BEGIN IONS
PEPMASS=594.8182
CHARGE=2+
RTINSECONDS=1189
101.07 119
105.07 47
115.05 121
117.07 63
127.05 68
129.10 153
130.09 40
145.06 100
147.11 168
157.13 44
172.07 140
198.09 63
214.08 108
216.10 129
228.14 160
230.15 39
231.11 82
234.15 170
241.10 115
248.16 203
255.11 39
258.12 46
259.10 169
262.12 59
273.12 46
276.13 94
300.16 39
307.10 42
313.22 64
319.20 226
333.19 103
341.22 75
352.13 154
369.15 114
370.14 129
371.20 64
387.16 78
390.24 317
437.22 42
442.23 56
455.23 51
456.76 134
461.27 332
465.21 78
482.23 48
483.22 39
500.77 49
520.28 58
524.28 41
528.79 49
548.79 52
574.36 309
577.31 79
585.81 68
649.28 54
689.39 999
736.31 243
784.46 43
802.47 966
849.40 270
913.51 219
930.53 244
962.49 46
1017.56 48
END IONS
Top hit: GGGSQLDLAAATK - almost certain, 99%
Modified residues: none | Formula: C49H85N15O19 | Calculated monoisotopic mass: 1187.6146 Da | Mass error: +6.1 ppm | Share of listed intensity explained: 74% | Backbone bonds with an ion: 11 of 12 | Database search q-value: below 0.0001 | Order taken from the database: none
What each peak is: 689.39 [y7] | 802.47 [y8] | 461.27 [y5] | 390.24 [y4] | 574.36 [y6] | 930.53 [y9] | 319.20 [y3] | 913.51 [y9-NH3] | 248.16 [y2] | 259.10 [b4] | 147.11 [y1] | 129.10 [y1-H2O] | 172.07 [b3] | 456.76 [y9-H2O 2+] | 370.14 [b5-NH3] | 216.10 [internal SQ] | 115.05 [b2] | 101.07 [Imm-Q] | 241.10 [b4-H2O] | 369.15 [b5-H2O] | 145.06 [internal GS] | 231.11 [a4] | 387.16 [b5] | 585.81 [parent-H2O 2+] | 127.05 [internal GS-H2O] | 371.20 [internal DLAA] | 198.09 [internal SQ-H2O] | 117.07 [internal GS-CO] | 500.77 [y10-NH3 2+] | 528.79 [y11-H2O 2+] | 1017.56 [y10] | 482.23 [b6-H2O] | 273.12 [internal GSQ] | 784.46 [y8-H2O] | 130.09 [y1-NH3] | 255.11 [internal GSQ-H2O] | 483.22 [b6-NH3] | 300.16 [internal DLA] | 230.15 [y2-H2O]
Probably co-isolated: GGLILSSEDNGK [z=2] - 228.14 [b3] | 341.22 [b4] | 649.28 [y6] | 736.31 [y7] | 849.40 [y8] | 962.49 [y9]

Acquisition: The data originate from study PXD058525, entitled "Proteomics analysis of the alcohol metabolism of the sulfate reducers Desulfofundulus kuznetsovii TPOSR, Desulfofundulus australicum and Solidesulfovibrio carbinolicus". Experimental condition: material: cells; genotype: wild type; treatment: electron donor: methanol; dose: 20 mM; medium: sulfate basal medium with cobalt and vitamin B12; time: mid-exponential phase. Protein digestion was performed with trypsin. Spectra were recorded on Orbitrap Exploris 480 using HCD fragmentation.